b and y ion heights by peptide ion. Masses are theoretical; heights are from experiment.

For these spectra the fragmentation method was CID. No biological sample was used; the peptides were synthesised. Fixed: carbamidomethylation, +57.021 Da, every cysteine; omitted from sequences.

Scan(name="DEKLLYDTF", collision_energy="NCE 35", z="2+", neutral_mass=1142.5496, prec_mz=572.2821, Mz=[166.086, 245.077, 267.134, 373.172, 382.161, 439.219, 450.247, 486.256, 489.743, 514.769, 545.224, 599.340, 658.308, 762.403, 771.392, 877.430, 899.487, 978.478], rel_int=[0.070, 0.070, 0.140, 0.050, 0.250, 0.020, 0.010, 0.160, 0.440, 0.020, 0.820, 1.000, 0.130, 0.570, 0.110, 0.190, 0.120, 0.360], ann=["y_1", "b_2", "y_2", "b_3", "y_3", "b_7^2+", "y_7^2+", "b_4", "b_8^2+", "y_8^2+", "y_4", "b_5", "y_5", "b_6", "y_6", "b_7", "y_7", "b_8"])

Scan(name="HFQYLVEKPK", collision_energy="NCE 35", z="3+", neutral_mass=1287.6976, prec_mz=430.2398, Mz=[147.113, 186.634, 244.166, 285.135, 288.632, 300.689, 345.174, 357.231, 372.261, 394.708, 413.193, 501.303, 502.792, 523.277, 571.803, 576.257, 600.372, 689.341, 713.456, 788.409, 917.452], rel_int=[0.031, 0.020, 0.071, 0.051, 0.061, 0.173, 0.204, 0.061, 0.092, 0.102, 0.235, 0.612, 0.173, 0.051, 0.051, 1.000, 0.990, 0.377, 0.061, 0.031, 0.020], ann=["y_1", "y_3^2+", "y_2", "b_2", "b_4^2+", "y_5^2+", "b_5^2+", "y_6^2+", "y_3", "b_6^2+", "b_3", "y_4", "y_8^2+", "b_8^2+", "b_9^2+", "b_4", "y_5", "b_5", "y_6", "b_6", "b_7"])

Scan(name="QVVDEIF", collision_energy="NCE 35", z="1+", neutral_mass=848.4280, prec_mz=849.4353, Mz=[327.203, 442.230, 523.240, 571.272, 622.308, 684.356], rel_int=[0.050, 0.060, 0.030, 0.270, 0.090, 1.000], ann=["b_3", "b_4", "y_4", "b_5", "y_5", "b_6"])

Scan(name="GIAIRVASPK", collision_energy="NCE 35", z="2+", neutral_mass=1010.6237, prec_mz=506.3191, Mz=[171.113, 242.150, 244.166, 331.198, 385.748, 421.266, 433.266, 477.808, 511.335, 610.404, 657.404, 681.441, 768.473, 770.488, 841.525, 865.525], rel_int=[0.075, 0.075, 0.375, 0.275, 0.075, 0.350, 0.025, 0.050, 0.050, 0.075, 0.125, 0.450, 1.000, 0.125, 0.250, 0.050], ann=["b_2", "b_3", "y_2", "y_3", "y_7^2+", "y_8^2+", "b_9^2+", "y_9^2+", "b_5", "b_6", "y_6", "b_7", "b_8", "y_7", "y_8", "b_9"])

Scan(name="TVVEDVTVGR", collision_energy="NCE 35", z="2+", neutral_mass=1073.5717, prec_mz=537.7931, Mz=[175.119, 201.123, 232.140, 300.192, 331.209, 388.201, 429.234, 432.257, 437.735, 487.269, 531.325, 544.261, 643.330, 646.352, 744.377, 775.394, 843.446, 874.463, 900.467], rel_int=[0.030, 0.360, 0.100, 0.100, 0.120, 0.270, 0.160, 0.240, 0.560, 0.010, 0.080, 0.060, 0.110, 0.220, 0.050, 0.340, 0.040, 1.000, 0.020], ann=["y_1", "b_2", "y_2", "b_3", "y_3", "y_7^2+", "b_4", "y_4", "y_8^2+", "y_9^2+", "y_5", "b_5", "b_6", "y_6", "b_7", "y_7", "b_8", "y_8", "b_9"])

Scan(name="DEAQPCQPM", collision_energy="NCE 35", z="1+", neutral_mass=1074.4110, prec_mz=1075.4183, Mz=[375.170, 444.173, 632.253, 701.256, 760.312, 829.315, 831.349, 926.367], rel_int=[0.020, 0.010, 0.880, 0.060, 0.080, 1.000, 0.070, 0.040], ann=["y_3", "b_4", "y_5", "b_6", "y_6", "b_7", "y_7", "b_8"])

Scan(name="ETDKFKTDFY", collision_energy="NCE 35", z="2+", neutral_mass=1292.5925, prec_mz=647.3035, Mz=[231.098, 329.150, 346.124, 444.177, 474.219, 483.232, 532.258, 545.224, 556.767, 582.782, 621.288, 673.319, 749.383, 820.388, 850.430, 948.483, 965.457, 1063.510, 1112.526], rel_int=[0.053, 0.974, 0.105, 0.026, 0.816, 0.184, 0.342, 0.184, 0.658, 0.553, 0.290, 0.553, 0.263, 1.000, 0.079, 0.526, 0.631, 0.184, 0.079], ann=["b_2", "y_2", "b_3", "y_3", "b_4", "b_8^2+", "y_8^2+", "y_4", "b_9^2+", "y_9^2+", "b_5", "y_5", "b_6", "y_6", "b_7", "y_7", "b_8", "y_8", "b_9"])

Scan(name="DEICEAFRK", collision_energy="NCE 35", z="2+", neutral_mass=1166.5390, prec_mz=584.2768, Mz=[245.077, 261.163, 303.214, 358.161, 405.700, 450.282, 462.242, 511.224, 518.192, 521.319, 526.763, 647.234, 650.362, 718.271, 810.393, 865.340, 923.477, 1021.441], rel_int=[0.320, 0.010, 0.070, 0.090, 0.300, 0.160, 0.550, 0.110, 0.220, 0.400, 0.670, 0.050, 0.410, 0.050, 1.000, 0.020, 0.170, 0.140], ann=["b_2", "y_4^2+", "y_2", "b_3", "y_6^2+", "y_3", "y_7^2+", "b_8^2+", "b_4", "y_4", "y_8^2+", "b_5", "y_5", "b_6", "y_6", "b_7", "y_7", "b_8"])

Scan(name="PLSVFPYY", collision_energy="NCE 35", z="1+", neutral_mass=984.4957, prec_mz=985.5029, Mz=[298.176, 345.145, 397.245, 442.197, 544.313, 589.266, 641.366, 688.334, 775.366, 804.429], rel_int=[0.060, 0.070, 0.120, 0.700, 1.000, 0.790, 0.110, 0.090, 0.040, 0.700], ann=["b_3", "y_2", "b_4", "y_3", "b_5", "y_4", "b_6", "y_5", "y_6", "b_7"])

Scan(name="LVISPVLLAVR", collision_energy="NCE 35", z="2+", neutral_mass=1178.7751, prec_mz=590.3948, Mz=[175.119, 213.160, 274.187, 326.244, 345.224, 384.261, 413.276, 427.777, 458.309, 484.319, 510.329, 533.853, 571.393, 609.397, 670.461, 722.481, 767.514, 835.565, 854.546, 906.602, 967.630, 1005.671], rel_int=[0.010, 0.280, 0.040, 0.110, 0.110, 0.280, 0.190, 0.060, 0.080, 0.230, 0.030, 0.030, 0.060, 0.020, 0.020, 0.050, 0.710, 0.080, 0.610, 0.040, 1.000, 0.030], ann=["y_1", "b_2", "y_2", "b_3", "y_3", "y_7^2+", "b_4", "y_8^2+", "y_4", "y_9^2+", "b_5", "y_10^2+", "y_5", "b_6", "y_6", "b_7", "y_7", "b_8", "y_8", "b_9", "y_9", "b_10"])

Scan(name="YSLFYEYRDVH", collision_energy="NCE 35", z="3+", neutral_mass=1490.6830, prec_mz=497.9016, Mz=[156.077, 251.103, 255.145, 345.172, 364.187, 409.693, 491.225, 511.255, 564.759, 619.280, 621.301, 664.817, 689.337], rel_int=[0.030, 0.190, 0.130, 0.130, 0.020, 0.020, 0.110, 0.010, 0.640, 0.090, 1.000, 0.650, 0.010], ann=["y_1", "b_2", "y_2", "y_5^2+", "b_3", "y_6^2+", "y_7^2+", "b_4", "y_8^2+", "b_9^2+", "y_9^2+", "y_10^2+", "y_5"])

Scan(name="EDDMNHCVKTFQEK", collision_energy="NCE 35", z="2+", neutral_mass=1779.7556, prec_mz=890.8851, Mz=[276.155, 360.104, 551.282, 605.187, 615.748, 645.817, 652.330, 689.282, 711.337, 742.246, 753.311, 768.850, 780.425, 817.832, 826.364, 879.493, 902.277, 1001.345, 1039.524, 1129.440, 1176.583, 1290.626, 1377.556, 1505.615], rel_int=[0.111, 0.111, 0.444, 0.111, 0.167, 0.222, 0.833, 0.111, 0.333, 0.444, 0.111, 0.944, 0.500, 0.333, 1.000, 0.167, 0.167, 0.278, 0.444, 0.167, 0.389, 0.111, 0.111, 0.111], ann=["y_2", "b_3", "y_4", "b_5", "b_10^2+", "y_10^2+", "y_5", "b_11^2+", "y_11^2+", "b_6", "b_12^2+", "y_12^2+", "y_6", "b_13^2+", "y_13^2+", "y_7", "b_7", "b_8", "y_8", "b_9", "y_9", "y_10", "b_11", "b_12"])

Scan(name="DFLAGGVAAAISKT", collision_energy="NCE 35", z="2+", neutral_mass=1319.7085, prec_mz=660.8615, Mz=[248.160, 263.103, 335.193, 376.187, 447.224, 448.277, 504.245, 519.314, 529.814, 561.267, 590.351, 601.332, 603.348, 731.372, 760.456, 802.409, 817.478, 873.446, 874.499, 945.536, 986.531, 1058.620, 1073.563, 1201.658], rel_int=[0.020, 0.050, 0.080, 0.080, 0.090, 0.060, 0.040, 0.050, 0.030, 0.040, 0.060, 1.000, 0.020, 0.090, 0.020, 0.100, 0.040, 0.120, 0.150, 0.090, 0.370, 0.020, 0.200, 0.050], ann=["y_2", "b_2", "y_3", "b_3", "b_4", "y_4", "b_5", "y_5", "y_12^2+", "b_6", "y_6", "b_13^2+", "y_13^2+", "b_8", "y_8", "b_9", "y_9", "b_10", "y_10", "y_11", "b_11", "y_12", "b_12", "b_13"])